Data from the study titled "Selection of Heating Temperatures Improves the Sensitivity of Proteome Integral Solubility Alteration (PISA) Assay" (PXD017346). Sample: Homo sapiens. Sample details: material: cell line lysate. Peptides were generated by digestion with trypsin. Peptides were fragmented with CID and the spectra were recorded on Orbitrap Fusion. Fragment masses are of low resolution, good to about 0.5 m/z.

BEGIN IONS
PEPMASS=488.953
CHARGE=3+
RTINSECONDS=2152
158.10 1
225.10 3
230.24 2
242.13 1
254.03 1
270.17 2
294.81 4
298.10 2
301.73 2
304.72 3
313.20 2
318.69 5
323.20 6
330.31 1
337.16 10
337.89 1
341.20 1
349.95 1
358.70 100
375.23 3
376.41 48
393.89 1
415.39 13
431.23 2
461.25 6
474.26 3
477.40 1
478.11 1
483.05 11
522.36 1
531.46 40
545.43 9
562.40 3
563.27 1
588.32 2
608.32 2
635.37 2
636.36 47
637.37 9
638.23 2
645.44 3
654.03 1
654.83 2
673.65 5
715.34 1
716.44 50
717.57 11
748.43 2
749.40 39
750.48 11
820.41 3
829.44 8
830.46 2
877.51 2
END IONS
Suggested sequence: [TMT6plex]-QMFLAT[Dehydrated]WK[TMT6plex], fairly high
Molecular formula: C65[13C]8H111N13[15N]2O14S
Intensity explained: 75%
Bond coverage: 5 of 7
Species: Homo sapiens
Observed mass: 1463.837 Da
Order not fixed by the main ion series: Q1-F3
Peak assignments: 323.20 y3^2, 358.70 y4^2, 375.23 b4^2, 376.41 y1, 415.39 y5^2, 461.25 a2, 483.05 precursor-18^3, 562.40 y2, 563.27 y2 iso1, 636.36 b3, 637.37 b3 iso1, 645.44 y3, 716.44 y4, 717.57 y4 iso1, 749.40 b4, 750.48 b4 iso1, 820.41 b5, 829.44 y5, 830.46 y5 iso1